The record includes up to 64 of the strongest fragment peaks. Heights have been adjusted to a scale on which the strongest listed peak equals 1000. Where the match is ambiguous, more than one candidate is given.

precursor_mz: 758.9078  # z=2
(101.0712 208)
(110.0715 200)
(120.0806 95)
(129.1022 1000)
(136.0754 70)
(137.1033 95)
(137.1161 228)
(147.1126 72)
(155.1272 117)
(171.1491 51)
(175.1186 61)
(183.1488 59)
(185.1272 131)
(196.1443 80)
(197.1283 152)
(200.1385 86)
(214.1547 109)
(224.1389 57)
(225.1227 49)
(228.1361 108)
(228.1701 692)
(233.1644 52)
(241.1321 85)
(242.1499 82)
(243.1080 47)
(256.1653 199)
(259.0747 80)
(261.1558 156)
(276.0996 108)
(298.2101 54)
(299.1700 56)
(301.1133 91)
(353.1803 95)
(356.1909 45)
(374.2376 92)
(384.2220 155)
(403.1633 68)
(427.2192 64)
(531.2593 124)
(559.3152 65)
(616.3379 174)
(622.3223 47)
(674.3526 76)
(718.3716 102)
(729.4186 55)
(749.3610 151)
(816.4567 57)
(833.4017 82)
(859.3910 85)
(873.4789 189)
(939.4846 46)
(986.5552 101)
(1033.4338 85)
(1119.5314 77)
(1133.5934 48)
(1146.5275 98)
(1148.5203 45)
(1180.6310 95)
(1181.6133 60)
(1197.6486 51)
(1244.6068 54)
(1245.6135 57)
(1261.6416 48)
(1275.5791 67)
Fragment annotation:
- y_1, 147.11
- y_2, 261.16
- y_3, 374.24
- y_5, 559.32
- y_6, 616.34
- y_7, 729.42
- y_8, 816.46
- y_9, 873.48
- y_10, 986.56
- y_11, 1133.59
- y_12, 1261.64
- b_2, 256.17
- b_3, 384.22
- b_4, 531.26
- y_12-CH4SO, 1197.65
- y_12-NH3, 1244.61
- y_12-H2O 2+, 622.32
- a_1, 129.10
- a_2, 228.17
- QI-CO internal, 214.15
- QI internal, 242.15
- GGQ internal, 243.11
- QM(+15.99) internal, 276.10
- GQI internal, 299.17
- QIN internal, 356.19
- imm(Q), 101.07
- y_12-NH3 M+1, 1245.61
First choice: (+57.02)-VVQM(+15.99)LGSLGGQINK
Certainty: 70%
Other possibilities: none found
Precursor neutral mass: 1515.801 Da

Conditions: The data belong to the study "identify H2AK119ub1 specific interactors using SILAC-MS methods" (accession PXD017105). This one is from Homo sapiens. Experimental condition: strain: HEK293T; material: nuclear extract pull-down; extract: mononucleosome pull-down, in-gel digest; bait: H2AK119ub1 mononucleosome and unmodified H2A mononucleosome mixed. For digestion, trypsin was used. Which instrument and fragmentation? Q Exactive and HCD.